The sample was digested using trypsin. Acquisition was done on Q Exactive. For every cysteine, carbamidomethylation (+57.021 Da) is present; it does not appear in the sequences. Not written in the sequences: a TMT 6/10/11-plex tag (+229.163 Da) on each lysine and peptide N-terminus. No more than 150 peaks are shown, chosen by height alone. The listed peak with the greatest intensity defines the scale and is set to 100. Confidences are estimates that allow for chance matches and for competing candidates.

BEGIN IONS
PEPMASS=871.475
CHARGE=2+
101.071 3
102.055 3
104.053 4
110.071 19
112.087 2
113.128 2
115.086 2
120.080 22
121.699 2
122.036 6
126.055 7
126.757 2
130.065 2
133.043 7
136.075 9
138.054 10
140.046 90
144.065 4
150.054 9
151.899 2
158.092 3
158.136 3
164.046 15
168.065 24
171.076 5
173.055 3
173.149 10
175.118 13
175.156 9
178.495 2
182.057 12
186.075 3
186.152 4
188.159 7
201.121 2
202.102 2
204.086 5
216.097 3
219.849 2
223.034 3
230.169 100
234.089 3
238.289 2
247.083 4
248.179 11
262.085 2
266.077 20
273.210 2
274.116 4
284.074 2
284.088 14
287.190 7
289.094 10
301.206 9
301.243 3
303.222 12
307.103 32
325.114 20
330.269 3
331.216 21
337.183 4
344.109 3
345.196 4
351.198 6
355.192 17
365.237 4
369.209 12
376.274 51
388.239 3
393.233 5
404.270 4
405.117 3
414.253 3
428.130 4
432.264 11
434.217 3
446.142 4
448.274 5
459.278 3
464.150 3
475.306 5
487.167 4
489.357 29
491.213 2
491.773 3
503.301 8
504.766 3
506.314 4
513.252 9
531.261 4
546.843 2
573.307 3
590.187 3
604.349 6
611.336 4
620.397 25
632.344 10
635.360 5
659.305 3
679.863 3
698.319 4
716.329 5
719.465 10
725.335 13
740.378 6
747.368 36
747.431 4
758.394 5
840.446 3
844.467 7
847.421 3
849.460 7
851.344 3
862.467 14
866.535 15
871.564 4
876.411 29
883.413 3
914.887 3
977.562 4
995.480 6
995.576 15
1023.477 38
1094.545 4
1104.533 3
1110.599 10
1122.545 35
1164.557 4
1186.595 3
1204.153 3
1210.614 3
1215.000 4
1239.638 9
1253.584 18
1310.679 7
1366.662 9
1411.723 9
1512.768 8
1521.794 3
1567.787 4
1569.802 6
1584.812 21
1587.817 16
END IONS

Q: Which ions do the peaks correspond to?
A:
| m/z | ion |
|---|---|
| 376.274 | y1 +K |
| 489.357 | y2 +L |
| 620.397 | y3 +M |
| 719.465 | y4 +V |
| 866.535 | y5 +F |
| 995.576 | y6 +E |
| 1110.599 | y7 +N(deam) |
| 1239.638 | y8 +E |
| 1310.679 | y9 +A |
| 1411.723 | y10 +T |
| 331.216 | b1 +T |
| 432.264 | b2 +T |
| 503.301 | b3 +A |
| 632.344 | b4 +E |
| 747.368 | b5 +N(deam) |
| 876.411 | b6 +E |
| 1023.477 | b7 +F |
| 1122.545 | b8 +V |
| 1253.584 | b9 +M |
| 1366.662 | b10 +L |
| 977.562 | y6-H2O |
| 414.253 | b2-H2O |
| 1104.533 | b8-H2O |
| 303.222 | a1 |
| 404.270 | a2 |
| 475.306 | a3 |
| 604.349 | a4 |
| 995.480 | a7 |
| 1094.545 | a8 |
| 862.467 | prec-H2O++ |
| 491.213 | internal N(deam)EFV |
| 102.055 | E immonium |
| 104.053 | M immonium |
| 120.080 | F immonium |
| 230.169 | tag ion |

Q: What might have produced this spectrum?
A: TTAEN(deam)EFVMLK
Estimated probability: 0.99
Alternatives: none in contention

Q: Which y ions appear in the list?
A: y1, y2, y3, y4, y5, y6, y7, y8, y9 and y10.